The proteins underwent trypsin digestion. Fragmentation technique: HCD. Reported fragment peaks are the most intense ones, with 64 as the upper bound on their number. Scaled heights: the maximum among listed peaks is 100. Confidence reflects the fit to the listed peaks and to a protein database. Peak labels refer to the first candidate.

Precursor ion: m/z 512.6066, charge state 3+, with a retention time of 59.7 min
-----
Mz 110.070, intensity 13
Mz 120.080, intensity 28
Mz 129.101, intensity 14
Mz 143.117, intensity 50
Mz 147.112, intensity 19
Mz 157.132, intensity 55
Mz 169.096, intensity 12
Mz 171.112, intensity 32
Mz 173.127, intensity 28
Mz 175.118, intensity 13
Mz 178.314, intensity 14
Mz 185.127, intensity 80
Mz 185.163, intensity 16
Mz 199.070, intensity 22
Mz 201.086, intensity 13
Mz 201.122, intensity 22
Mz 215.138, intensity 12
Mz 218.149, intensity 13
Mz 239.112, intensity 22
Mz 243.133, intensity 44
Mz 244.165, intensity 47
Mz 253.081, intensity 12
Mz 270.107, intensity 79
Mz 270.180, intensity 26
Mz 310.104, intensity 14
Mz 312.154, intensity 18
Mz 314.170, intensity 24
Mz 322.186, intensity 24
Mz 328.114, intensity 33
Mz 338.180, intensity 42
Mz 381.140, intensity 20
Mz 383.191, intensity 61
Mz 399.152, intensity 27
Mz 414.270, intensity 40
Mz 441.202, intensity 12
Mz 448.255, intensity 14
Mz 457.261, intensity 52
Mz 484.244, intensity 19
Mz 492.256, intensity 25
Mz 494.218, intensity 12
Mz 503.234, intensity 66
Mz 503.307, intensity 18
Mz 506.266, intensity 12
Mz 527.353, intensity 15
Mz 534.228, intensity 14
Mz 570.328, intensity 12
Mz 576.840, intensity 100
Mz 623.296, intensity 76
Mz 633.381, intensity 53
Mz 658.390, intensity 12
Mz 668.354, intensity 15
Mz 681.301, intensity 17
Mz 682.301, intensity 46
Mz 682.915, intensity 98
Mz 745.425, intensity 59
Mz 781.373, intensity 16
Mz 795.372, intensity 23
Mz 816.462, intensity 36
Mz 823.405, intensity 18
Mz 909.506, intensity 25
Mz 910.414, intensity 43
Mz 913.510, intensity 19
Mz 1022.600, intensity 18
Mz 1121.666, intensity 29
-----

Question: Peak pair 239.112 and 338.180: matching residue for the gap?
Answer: The spacing of 99.068 matches valine (V), whose residue mass is 99.068.

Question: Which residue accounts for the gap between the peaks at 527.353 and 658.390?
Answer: A difference of 131.037 is observed; it matches methionine (M), residue mass 131.040.

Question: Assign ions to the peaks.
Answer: 147.112 = y1 +K, 218.149 = y2 +A, 414.270 = y4 +PV, 527.353 = y5 +L, 658.390 = y6 +M, 745.425 = y7 +S, 816.462 = y8 +A, 913.510 = y9 +P, 457.261 = y9++, 239.112 = b2 +TH, 338.180 = b3 +V, 492.256 = b5 +PG, 623.296 = b6 +M, 312.154 = b6++, 129.101 = y1-H2O, 201.122 = y2-NH3, 448.255 = y9-H2O++, 110.070 = Imm-H

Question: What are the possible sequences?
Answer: THVPGMPASMLPVAK
Confidence: 99%

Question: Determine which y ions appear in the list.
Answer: y1, y2, y4, y5, y6, y7, y8 and y9.

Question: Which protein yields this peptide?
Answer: BY PROTMAP: gi|342321617|gb|EGU13550.1| Proteophosphoglycan ppg4 [Rhodotorula glutinis ATCC 204091] (FGENESH: predicted gene_8.97, A0A0K3CMJ6, Rhodotorula toruloides), residues 151 to 165; the same sequence is also encoded elsewhere (other genes: 1).

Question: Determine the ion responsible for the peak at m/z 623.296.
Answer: The annotation at m/z 623.296 is b6, which stands for the first 6 residues (THVPGM), charge 1+.

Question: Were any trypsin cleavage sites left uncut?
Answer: No missed cleavages.